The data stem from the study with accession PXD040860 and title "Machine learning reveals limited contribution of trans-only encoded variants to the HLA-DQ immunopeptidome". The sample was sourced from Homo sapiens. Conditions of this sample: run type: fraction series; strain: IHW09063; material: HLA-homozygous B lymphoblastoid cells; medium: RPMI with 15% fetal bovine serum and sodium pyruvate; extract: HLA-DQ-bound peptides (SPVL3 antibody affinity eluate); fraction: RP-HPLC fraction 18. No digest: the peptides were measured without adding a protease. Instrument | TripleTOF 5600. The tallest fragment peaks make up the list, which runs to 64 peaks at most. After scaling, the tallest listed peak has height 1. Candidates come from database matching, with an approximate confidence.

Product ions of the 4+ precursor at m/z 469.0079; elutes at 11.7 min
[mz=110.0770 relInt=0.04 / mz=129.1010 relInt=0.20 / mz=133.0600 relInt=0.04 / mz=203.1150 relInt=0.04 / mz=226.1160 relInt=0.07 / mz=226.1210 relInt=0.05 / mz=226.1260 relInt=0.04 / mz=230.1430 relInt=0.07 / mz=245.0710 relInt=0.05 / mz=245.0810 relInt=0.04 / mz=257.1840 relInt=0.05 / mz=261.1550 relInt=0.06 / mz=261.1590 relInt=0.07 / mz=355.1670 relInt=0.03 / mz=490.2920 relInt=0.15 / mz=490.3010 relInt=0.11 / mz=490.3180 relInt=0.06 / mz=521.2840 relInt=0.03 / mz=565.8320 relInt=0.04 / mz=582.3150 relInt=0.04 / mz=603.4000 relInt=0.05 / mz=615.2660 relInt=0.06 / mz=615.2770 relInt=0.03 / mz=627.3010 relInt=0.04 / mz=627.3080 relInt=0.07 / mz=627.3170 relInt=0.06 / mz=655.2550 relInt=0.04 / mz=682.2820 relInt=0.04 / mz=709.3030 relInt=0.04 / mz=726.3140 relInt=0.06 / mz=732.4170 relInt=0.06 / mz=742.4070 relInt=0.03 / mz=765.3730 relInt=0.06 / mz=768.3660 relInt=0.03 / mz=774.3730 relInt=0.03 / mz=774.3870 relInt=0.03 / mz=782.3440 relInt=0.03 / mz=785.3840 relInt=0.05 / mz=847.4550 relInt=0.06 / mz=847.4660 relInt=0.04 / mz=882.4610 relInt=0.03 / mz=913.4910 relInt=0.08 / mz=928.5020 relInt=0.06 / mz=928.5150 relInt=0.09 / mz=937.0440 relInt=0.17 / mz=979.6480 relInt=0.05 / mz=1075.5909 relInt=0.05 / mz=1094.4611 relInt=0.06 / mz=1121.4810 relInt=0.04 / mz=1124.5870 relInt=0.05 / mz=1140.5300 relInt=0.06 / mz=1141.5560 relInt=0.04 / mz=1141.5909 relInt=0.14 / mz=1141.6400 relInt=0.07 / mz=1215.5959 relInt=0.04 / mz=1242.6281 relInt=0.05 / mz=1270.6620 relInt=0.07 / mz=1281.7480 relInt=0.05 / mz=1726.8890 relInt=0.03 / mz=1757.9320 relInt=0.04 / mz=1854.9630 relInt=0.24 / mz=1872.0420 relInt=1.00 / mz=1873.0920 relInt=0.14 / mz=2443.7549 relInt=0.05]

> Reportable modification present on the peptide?
No, none.

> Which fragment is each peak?
133.06 y(1) | 226.12 b(2)-H2O | 261.16 y(2) | 355.17 b(3)-H2O | 490.30 y(4) | 565.83 y(10) 2+ | 582.32 y(15) 3+ | 603.40 y(5) | 615.28 b(5) | 627.30 b(11)-NH3 2+ | 726.31 b(6)-NH3 | 732.42 y(6) | 742.41 y(13)-NH3 2+ | 847.46 y(7) | 913.49 b(8) | 1124.59 b(10)-NH3 | 1141.59 b(10) | 1242.63 a(11) | 1270.66 b(11) | 1726.89 y(15)-H2O

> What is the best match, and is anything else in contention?
KDEQNKGLIDEITKKN (0.99)

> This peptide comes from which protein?
N-myc-interactor (NMI, Q13287), residues 22 to 37.

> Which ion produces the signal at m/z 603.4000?
At m/z 603.4000 the ion is y(5), which denotes the last 5 residues (ITKKN), charge 1+.